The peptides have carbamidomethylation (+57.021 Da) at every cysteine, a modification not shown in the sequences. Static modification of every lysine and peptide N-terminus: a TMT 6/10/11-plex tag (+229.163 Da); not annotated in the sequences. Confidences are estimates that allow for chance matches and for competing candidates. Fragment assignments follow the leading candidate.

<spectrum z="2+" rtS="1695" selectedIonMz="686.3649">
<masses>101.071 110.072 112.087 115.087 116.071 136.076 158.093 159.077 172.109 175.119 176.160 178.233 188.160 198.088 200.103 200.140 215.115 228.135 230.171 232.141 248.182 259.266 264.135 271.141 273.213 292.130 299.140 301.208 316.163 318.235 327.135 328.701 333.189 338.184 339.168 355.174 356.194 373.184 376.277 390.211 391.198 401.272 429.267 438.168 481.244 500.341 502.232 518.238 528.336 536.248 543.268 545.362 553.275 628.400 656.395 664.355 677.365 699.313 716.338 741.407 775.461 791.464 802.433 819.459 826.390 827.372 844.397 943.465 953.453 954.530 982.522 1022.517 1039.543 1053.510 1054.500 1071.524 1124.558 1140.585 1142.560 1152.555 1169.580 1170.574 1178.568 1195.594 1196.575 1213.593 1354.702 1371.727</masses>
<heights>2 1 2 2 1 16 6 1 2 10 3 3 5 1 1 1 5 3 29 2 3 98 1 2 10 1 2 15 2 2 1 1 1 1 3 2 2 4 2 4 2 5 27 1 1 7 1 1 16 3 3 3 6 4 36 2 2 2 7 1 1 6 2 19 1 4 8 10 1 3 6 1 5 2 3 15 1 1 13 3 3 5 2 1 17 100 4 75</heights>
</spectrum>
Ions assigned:
mz,ion
175.119,y1
232.141,y2
333.189,y3
390.211,y4
553.275,y5
716.338,y6
844.397,y7
943.465,y8
1071.524,y9
301.208,b1
429.267,b2
528.336,b3
656.395,b4
819.459,b5
982.522,b6
1039.543,b7
1140.585,b8
158.093,y1-NH3
215.115,y2-NH3
316.163,y3-NH3
373.184,y4-NH3
536.248,y5-NH3
699.313,y6-NH3
826.390,y7-H2O
827.372,y7-NH3
1053.510,y9-H2O
1054.500,y9-NH3
802.433,b5-NH3
1022.517,b7-NH3
273.213,a1
401.272,a2
500.341,a3
628.400,a4
791.464,a5
954.530,a6
677.365,parent-H2O²⁺
1371.727,parent
356.194,int. QVQ
391.198,int. VQY
101.071,immonium Q
112.087,immonium R-NH3
136.076,immonium Y
230.171,intact tag
What it could be:
* AQVQYYGTGR (0.99)
Theoretical neutral mass: 1370.7146 Da | Mass error: +0.5 ppm | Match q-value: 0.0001 | Precursor neutral mass: 1370.715 Da

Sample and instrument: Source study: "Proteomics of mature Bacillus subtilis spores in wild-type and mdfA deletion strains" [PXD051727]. Material from Bacillus subtilis PY79 was analysed. Sample conditions: strain: PY79; material: mature spores; extract: high pH reversed-phase peptide fraction; fraction: 4. The proteins underwent trypsin digestion. The instrument was Orbitrap Fusion.